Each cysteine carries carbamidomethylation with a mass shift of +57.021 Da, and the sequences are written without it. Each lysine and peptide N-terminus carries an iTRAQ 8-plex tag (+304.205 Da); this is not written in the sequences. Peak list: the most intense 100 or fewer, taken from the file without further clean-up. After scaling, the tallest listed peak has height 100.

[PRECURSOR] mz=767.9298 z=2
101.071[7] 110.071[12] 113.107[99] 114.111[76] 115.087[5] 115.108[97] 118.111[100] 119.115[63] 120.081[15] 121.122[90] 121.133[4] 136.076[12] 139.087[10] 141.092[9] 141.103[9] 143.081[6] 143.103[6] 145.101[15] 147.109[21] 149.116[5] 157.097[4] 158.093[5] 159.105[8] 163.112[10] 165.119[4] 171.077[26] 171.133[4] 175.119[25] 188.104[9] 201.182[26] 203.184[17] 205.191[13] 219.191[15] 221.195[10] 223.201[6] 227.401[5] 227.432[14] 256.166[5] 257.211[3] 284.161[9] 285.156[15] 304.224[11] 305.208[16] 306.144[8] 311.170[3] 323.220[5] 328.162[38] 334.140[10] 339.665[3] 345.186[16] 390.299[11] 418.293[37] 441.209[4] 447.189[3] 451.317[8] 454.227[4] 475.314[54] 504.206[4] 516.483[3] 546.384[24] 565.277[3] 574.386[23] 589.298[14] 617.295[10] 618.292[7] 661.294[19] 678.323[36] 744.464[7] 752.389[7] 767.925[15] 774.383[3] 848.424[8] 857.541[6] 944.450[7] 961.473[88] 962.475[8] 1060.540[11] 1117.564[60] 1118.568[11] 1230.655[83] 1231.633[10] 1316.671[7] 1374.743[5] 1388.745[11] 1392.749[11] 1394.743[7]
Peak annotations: reporter ion (118.111) | reporter ion (113.107) | reporter ion (115.108) | reporter ion (121.122) | y9 (961.473) | reporter ion (114.111) | reporter ion (119.115) | y11 (1117.564) | b2 (475.314) | y3-NH3 (328.162) | b1 (418.293) | y6 (678.323) | internal P(+15.99)G (171.077) | y1 (175.119) | a3 (546.384) | b3 (574.386) | y6-NH3 (661.294) | y3 (345.186) | prec++ (767.925) | Imm-Y (136.076) | y11 iso1 (1118.568) | a1 (390.299) | y10 (1060.540) | internal P(+15.99)GY (334.140) | internal P(+15.99)GLP(+15.99)GY (617.295) | internal P(+15.99)GL (284.161) | y8 (848.424) | y9 iso1 (962.475) | y9-NH3 (944.450) | b5 (744.464) | b6 (857.541) | internal P(+15.99)G-CO (143.081) | y1-NH3 (158.093) | internal GV (157.097) | internal P(+15.99)GLP(+15.99)G (454.227) | internal P(+15.99)GYP(+15.99)G (504.206) | y7-NH3 (774.383) | y6++ (339.665) | internal P(+15.99)GYP(+15.99) (447.189) | y5 (565.277)
Potential peptides:
#1 LGVP(+15.99)GLP(+15.99)GYP(+15.99)GR | leaning

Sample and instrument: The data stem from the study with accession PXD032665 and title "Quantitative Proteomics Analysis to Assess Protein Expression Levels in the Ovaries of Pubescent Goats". The sample comes from Capra hircus. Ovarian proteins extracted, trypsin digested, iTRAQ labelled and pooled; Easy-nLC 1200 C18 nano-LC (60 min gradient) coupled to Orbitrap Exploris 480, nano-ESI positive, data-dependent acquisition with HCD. The digesting enzyme was trypsin.